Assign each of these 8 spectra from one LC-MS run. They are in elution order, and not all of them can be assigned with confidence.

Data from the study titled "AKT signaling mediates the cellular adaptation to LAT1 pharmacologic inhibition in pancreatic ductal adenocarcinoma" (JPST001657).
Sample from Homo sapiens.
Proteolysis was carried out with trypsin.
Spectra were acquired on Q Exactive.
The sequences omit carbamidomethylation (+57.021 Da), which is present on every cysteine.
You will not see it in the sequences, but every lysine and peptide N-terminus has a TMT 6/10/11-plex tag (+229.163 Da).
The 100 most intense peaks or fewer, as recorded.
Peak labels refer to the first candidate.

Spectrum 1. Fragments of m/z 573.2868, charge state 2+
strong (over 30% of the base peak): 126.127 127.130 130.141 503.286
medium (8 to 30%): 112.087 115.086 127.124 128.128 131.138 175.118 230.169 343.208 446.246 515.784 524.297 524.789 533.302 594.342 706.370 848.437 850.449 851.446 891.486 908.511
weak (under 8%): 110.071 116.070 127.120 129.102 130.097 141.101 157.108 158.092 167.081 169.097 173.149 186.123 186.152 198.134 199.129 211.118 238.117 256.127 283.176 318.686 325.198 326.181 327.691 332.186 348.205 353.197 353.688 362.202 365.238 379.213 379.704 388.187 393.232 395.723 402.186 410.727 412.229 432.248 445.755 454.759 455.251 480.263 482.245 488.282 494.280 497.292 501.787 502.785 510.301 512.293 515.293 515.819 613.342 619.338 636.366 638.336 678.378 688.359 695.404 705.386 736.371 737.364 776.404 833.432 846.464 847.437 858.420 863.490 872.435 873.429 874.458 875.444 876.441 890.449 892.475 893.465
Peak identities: 175.118 is y1 +R, 343.208 is y3 +PA, 393.232 is b1 +Y, 480.263 is b2 +S, 636.366 is b3 +R, 402.186 is b4²⁺ +S[Phospho], 157.108 is y1-H2O, 158.092 is y1-NH3, 325.198 is y3-H2O, 326.181 is y3-NH3, 412.229 is y4-H3PO4, 619.338 is b3-NH3, 705.386 is b4-H3PO4, 353.197 is b4-H3PO4²⁺, 365.238 is a1, 524.297 is p-H3PO4²⁺, 112.087 is imm R-NH3, 230.169 is cleaved tag, 126.127 is reporter ion, 127.120 is reporter ion, 127.124 is reporter ion, 127.130 is reporter ion, 128.128 is reporter ion, 130.141 is reporter ion, 131.138 is reporter ion
Shortlist:
1. YSRS[Phospho]PAR | 98%
Calculated mass: 1144.5593 Da
Explained intensity: 43%
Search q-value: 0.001
Neutral mass: 1144.559 Da

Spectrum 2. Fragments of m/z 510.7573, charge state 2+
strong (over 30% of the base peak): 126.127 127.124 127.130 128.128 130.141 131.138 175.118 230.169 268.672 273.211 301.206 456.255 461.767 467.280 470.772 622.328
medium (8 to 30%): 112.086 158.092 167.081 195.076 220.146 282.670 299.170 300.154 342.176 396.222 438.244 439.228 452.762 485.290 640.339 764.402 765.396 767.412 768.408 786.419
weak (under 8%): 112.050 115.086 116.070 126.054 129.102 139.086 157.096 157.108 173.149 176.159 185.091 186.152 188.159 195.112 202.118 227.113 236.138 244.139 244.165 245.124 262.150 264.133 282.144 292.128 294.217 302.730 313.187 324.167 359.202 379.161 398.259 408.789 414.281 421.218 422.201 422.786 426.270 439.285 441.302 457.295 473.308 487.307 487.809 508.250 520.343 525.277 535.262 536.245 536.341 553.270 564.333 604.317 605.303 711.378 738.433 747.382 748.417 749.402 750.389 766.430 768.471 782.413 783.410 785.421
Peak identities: 175.118 is y1 +R, 262.150 is y2 +S, 359.202 is y3 +P, 456.255 is y4 +P, 301.206 is b1 +A, 398.259 is b2 +P, 157.108 is y1-H2O, 158.092 is y1-NH3, 244.139 is y2-H2O, 245.124 is y2-NH3, 342.176 is y3-NH3, 438.244 is y4-H2O, 439.228 is y4-NH3, 525.277 is y5-H3PO4, 622.328 is y6-H3PO4, 467.280 is b3-H3PO4, 564.333 is b4-H3PO4, 748.417 is b6-H3PO4, 273.211 is a1, 461.767 is p-H3PO4²⁺, 157.096 is int(PS-CO), 167.081 is int(PS-H2O), 185.091 is int(PS), 195.112 is int(PP), 264.133 is int(PPS-H2O), 282.144 is int(PPS), 112.086 is imm R-NH3, 230.169 is cleaved tag, 126.127 is reporter ion, 127.124 is reporter ion, 127.130 is reporter ion, 128.128 is reporter ion, 130.141 is reporter ion, 131.138 is reporter ion
Shortlist:
1. APS[Phospho]PPSR | 99%
Calculated mass: 1019.5004 Da
Explained intensity: 63%
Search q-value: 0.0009
Neutral mass: 1019.500 Da

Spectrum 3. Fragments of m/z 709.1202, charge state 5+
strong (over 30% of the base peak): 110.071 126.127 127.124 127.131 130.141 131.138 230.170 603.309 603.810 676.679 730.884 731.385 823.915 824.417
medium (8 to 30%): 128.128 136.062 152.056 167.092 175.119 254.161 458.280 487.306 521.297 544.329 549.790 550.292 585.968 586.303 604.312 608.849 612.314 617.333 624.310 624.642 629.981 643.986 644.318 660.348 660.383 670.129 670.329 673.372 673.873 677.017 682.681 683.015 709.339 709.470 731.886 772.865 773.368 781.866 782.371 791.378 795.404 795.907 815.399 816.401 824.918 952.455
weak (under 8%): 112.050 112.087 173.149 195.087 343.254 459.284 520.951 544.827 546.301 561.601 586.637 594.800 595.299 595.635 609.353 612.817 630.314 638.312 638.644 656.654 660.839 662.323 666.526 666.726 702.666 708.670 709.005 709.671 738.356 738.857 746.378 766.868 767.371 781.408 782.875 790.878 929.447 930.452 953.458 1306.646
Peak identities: 175.119 is y1 +R, 546.301 is y5, 617.333 is y6 +A, 746.378 is y7 +E, 343.254 is b1 +I, 458.280 is b2 +D, 487.306 is b5²⁺ +ASK, 544.329 is b6²⁺ +N, 608.849 is b7²⁺ +E, 673.372 is b8²⁺ +E, 730.884 is b9²⁺ +D, 795.404 is b10²⁺ +E, 823.915 is b11²⁺ +G, 595.299 is b12³⁺ +H, 624.310 is b13³⁺ +S, 662.323 is b14³⁺ +N, 815.399 is y8-H3PO4, 952.455 is y9-H3PO4, 603.309 is y11-H3PO4²⁺, 167.092 is int(GH-CO), 195.087 is int(GH), 254.161 is int(PR), 110.071 is imm H, 112.087 is imm R-NH3, 230.170 is cleaved tag, 126.127 is reporter ion, 127.124 is reporter ion, 127.131 is reporter ion, 128.128 is reporter ion, 130.141 is reporter ion, 131.138 is reporter ion, 459.284 is b2 isotope, 544.827 is b6²⁺ isotope, 595.635 is b12³⁺ isotope, 603.810 is y11-H3PO4²⁺ isotope, 604.312 is y11-H3PO4²⁺ 2nd isotope, 609.353 is b7²⁺ isotope, 624.642 is b13³⁺ isotope, 673.873 is b8²⁺ isotope, 731.385 is b9²⁺ isotope, 731.886 is b9²⁺ 2nd isotope, 795.907 is b10²⁺ isotope, 816.401 is y8-H3PO4 isotope, 824.417 is b11²⁺ isotope, 824.918 is b11²⁺ 2nd isotope, 953.458 is y9-H3PO4 isotope
Shortlist:
1. IDASKNEEDEGHSNSS[Phospho]PRHS[Phospho]EAATAQR | 90%
Calculated mass: 3540.5674 Da
Explained intensity: 68%
Neutral mass: 3540.565 Da

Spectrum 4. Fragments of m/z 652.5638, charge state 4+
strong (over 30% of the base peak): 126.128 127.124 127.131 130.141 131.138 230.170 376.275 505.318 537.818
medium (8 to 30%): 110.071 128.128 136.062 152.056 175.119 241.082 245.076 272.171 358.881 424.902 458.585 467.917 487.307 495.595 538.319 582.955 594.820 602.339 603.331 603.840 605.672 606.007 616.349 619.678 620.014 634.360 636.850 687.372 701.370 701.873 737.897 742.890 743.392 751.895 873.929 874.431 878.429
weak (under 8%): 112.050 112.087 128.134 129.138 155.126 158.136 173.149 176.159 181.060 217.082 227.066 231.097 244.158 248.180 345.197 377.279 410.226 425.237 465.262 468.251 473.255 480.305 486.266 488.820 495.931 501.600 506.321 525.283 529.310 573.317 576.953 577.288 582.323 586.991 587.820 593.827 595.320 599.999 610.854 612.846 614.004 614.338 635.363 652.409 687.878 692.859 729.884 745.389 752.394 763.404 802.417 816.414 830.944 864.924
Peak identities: 376.275 is y1 +K, 505.318 is y2 +E, 634.360 is y3 +E, 763.404 is y4 +E, 878.429 is y5 +D, 480.305 is b4²⁺, 537.818 is b5²⁺ +D, 358.881 is b5³⁺, 602.339 is b6²⁺ +E, 487.307 is y2-H2O, 244.158 is y2-H2O²⁺, 616.349 is y3-H2O, 745.389 is y4-H2O, 529.310 is b5-NH3²⁺, 593.827 is b6-NH3²⁺, 636.850 is b7-H3PO4²⁺, 701.370 is b8-H3PO4²⁺, 751.895 is b9-H3PO4²⁺, 816.414 is b10-H3PO4²⁺, 873.929 is b11-H3PO4²⁺, 112.087 is imm R-NH3, 230.170 is cleaved tag, 126.128 is reporter ion, 127.124 is reporter ion, 127.131 is reporter ion, 128.128 is reporter ion, 128.134 is reporter ion, 129.138 is reporter ion, 130.141 is reporter ion, 131.138 is reporter ion, 377.279 is y1 isotope, 506.321 is y2 isotope, 538.319 is b5²⁺ isotope, 635.363 is y3 isotope, 701.873 is b8-H3PO4²⁺ isotope, 752.394 is b9-H3PO4²⁺ isotope, 874.431 is b11-H3PO4²⁺ isotope
Shortlist:
1. KRSEDES[Phospho]ETEDEEEK | 98%
Calculated mass: 2606.2205 Da
Explained intensity: 62%
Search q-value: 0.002
Neutral mass: 2606.226 Da

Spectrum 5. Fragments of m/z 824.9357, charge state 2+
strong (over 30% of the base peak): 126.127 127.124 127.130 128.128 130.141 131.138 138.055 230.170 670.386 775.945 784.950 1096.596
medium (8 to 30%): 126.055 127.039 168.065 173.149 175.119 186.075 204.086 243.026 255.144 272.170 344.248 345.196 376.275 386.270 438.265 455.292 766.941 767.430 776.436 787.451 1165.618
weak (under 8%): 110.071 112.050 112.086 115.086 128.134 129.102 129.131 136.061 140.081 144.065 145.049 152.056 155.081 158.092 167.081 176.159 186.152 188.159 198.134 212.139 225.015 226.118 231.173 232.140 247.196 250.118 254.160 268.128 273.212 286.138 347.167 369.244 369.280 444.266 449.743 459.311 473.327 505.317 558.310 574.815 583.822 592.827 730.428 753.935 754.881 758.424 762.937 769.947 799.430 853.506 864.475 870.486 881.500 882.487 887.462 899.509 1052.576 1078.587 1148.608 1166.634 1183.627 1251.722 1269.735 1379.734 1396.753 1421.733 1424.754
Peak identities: 175.119 is y1 +R, 272.170 is y2 +P, 670.386 is y6, 799.430 is y7 +E, 1096.596 is y10 +PTV, 386.270 is b1 +R, 158.092 is y1-NH3, 254.160 is y2-H2O, 255.144 is y2-NH3, 1078.587 is y10-H2O, 1165.618 is y11-H3PO4, 455.292 is b2-H3PO4, 881.500 is b6-H3PO4, 583.822 is b9-H3PO4²⁺, 775.945 is p-H3PO4²⁺, 268.128 is int(PST-H2O), 286.138 is int(PST), 112.086 is imm R-NH3, 230.170 is cleaved tag, 126.127 is reporter ion, 127.124 is reporter ion, 127.130 is reporter ion, 128.128 is reporter ion, 128.134 is reporter ion, 129.131 is reporter ion, 130.141 is reporter ion, 131.138 is reporter ion, 231.173 is cleaved tag isotope
Shortlist:
1. RS[Phospho]PTVEPSTLPR | 99%
Calculated mass: 1647.8548 Da
Explained intensity: 57%
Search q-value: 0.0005
Neutral mass: 1647.857 Da

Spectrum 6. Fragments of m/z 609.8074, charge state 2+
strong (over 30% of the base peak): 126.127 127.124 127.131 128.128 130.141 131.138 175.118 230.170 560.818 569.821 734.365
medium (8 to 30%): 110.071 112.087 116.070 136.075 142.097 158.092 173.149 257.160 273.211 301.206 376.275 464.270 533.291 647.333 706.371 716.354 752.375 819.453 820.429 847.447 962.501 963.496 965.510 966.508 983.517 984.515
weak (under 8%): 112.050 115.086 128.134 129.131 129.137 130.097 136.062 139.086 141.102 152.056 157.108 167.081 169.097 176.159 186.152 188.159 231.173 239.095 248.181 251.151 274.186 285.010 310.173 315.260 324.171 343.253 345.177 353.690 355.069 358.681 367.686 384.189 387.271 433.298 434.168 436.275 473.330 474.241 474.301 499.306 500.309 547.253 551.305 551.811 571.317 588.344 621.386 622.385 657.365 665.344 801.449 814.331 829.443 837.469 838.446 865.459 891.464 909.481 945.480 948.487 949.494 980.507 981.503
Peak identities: 175.118 is y1 +R, 274.186 is y2 +V, 387.271 is y3 +I, 474.301 is y4 +S, 588.344 is y5 +N, 301.206 is b1 +A, 464.270 is b2 +Y, 157.108 is y1-H2O, 158.092 is y1-NH3, 257.160 is y2-NH3, 571.317 is y5-NH3, 657.365 is y6-H3PO4, 820.429 is y7-H3PO4, 533.291 is b3-H3PO4, 647.333 is b4-H3PO4, 734.365 is b5-H3PO4, 814.331 is b5-H2O, 847.447 is b6-H3PO4, 273.211 is a1, 436.275 is a2, 560.818 is p-H3PO4²⁺, 112.087 is imm R-NH3, 136.075 is imm Y, 230.170 is cleaved tag, 126.127 is reporter ion, 127.124 is reporter ion, 127.131 is reporter ion, 128.128 is reporter ion, 128.134 is reporter ion, 129.131 is reporter ion, 129.137 is reporter ion, 130.141 is reporter ion, 131.138 is reporter ion, 231.173 is cleaved tag isotope
Shortlist:
1. AYS[Phospho]NSIVR | 99%
Calculated mass: 1217.6008 Da
Explained intensity: 68%
Neutral mass: 1217.600 Da

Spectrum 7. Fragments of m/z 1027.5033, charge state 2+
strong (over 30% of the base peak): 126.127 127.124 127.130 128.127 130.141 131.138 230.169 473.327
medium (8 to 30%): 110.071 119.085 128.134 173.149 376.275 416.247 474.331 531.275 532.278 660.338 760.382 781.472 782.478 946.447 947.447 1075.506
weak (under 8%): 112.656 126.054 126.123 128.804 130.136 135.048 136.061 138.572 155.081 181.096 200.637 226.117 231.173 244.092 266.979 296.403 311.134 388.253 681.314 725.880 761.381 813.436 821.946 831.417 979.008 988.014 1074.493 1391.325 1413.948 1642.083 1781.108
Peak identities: 376.275 is y1 +K, 473.327 is y2 +P, 416.247 is b1 +W, 531.275 is b2 +D, 760.382 is b4 +QT, 831.417 is b5 +A, 946.447 is b6 +D, 1074.493 is b7 +Q, 781.472 is y6-H3PO4, 388.253 is a1, 226.117 is int(PGA), 230.169 is cleaved tag, 126.123 is reporter ion, 126.127 is reporter ion, 127.124 is reporter ion, 127.130 is reporter ion, 128.127 is reporter ion, 128.134 is reporter ion, 130.136 is reporter ion, 130.141 is reporter ion, 131.138 is reporter ion, 231.173 is cleaved tag isotope, 474.331 is y2 isotope, 532.278 is b2 isotope, 761.381 is b4 isotope, 782.478 is y6-H3PO4 isotope, 947.447 is b6 isotope
Shortlist:
1. WDQTADQTPGAT[Phospho]PK | 95%
Calculated mass: 2052.9923 Da
Explained intensity: 82%
Neutral mass: 2052.992 Da

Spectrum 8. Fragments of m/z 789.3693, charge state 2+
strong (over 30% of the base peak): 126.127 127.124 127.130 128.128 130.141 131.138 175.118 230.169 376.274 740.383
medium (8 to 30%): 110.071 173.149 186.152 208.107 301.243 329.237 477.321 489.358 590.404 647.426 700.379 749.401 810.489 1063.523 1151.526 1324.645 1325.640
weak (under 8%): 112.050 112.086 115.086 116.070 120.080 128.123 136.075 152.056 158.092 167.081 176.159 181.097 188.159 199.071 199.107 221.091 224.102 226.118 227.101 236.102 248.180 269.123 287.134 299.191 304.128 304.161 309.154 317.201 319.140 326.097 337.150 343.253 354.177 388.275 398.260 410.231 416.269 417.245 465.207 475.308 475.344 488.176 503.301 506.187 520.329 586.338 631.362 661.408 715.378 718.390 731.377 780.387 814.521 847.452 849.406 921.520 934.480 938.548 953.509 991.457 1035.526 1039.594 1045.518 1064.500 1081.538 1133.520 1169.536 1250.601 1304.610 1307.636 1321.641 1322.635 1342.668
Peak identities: 175.118 is y1 +R, 304.161 is y2 +E, 417.245 is y3 +I, 780.387 is y6 +FSE, 329.237 is b1 +V, 416.269 is b2 +S, 503.301 is b3 +S, 631.362 is b4 +Q, 158.092 is y1-NH3, 287.134 is y2-NH3, 849.406 is y7-H3PO4, 1064.500 is y9-H3PO4, 1151.526 is y10-H3PO4, 398.260 is b2-H2O, 700.379 is b5-H3PO4, 847.452 is b6-H3PO4, 934.480 is b7-H3PO4, 1063.523 is b8-H3PO4, 301.243 is a1, 388.275 is a2, 475.308 is a3, 740.383 is p-H3PO4²⁺, 112.086 is imm R-NH3, 120.080 is imm F, 230.169 is cleaved tag, 126.127 is reporter ion, 127.124 is reporter ion, 127.130 is reporter ion, 128.123 is reporter ion, 128.128 is reporter ion, 130.141 is reporter ion, 131.138 is reporter ion
Shortlist:
1. VSSQS[Phospho]FSEIER | 65%
2. VSSQSFS[Phospho]EIER | 20%
The site of the modification is ambiguous.
Neutral mass: 1576.724 Da